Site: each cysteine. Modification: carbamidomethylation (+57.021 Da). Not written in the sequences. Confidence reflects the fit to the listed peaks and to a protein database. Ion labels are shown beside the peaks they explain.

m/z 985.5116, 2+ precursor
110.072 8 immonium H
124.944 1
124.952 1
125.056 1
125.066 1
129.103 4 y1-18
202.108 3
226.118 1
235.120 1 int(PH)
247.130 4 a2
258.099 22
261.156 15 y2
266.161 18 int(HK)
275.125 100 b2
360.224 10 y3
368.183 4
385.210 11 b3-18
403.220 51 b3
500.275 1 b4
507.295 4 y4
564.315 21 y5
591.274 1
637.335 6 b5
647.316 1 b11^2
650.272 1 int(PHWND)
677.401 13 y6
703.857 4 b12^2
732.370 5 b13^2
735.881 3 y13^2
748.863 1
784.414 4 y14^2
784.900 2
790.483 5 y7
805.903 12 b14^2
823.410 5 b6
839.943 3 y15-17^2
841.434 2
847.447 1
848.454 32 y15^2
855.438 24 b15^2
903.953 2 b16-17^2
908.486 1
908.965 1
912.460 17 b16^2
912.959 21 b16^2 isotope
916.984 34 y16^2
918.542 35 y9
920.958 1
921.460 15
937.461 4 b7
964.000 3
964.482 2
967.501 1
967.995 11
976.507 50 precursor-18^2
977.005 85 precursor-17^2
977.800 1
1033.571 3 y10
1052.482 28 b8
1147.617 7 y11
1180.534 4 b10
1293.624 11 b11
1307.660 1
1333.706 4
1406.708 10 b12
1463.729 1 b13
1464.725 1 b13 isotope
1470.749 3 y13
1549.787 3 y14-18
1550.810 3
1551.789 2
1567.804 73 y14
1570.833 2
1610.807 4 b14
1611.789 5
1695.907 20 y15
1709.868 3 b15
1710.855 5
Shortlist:
1. HHKPHWNDGAILGFVNK	99%
Modifications: none | Calculated monoisotopic mass: 1969.0071 Da | Explained intensity: 89% | Protein match: Signal transducer and activator of transcription 5A (STAT5A, P42229) | Location: 584-600 | Neutral mass: 1969.009 Da | Order not shown by the fragments: G9-A10

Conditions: Origin (species): Homo sapiens. Protein digestion was performed with trypsin. The data were collected using HCD fragmentation.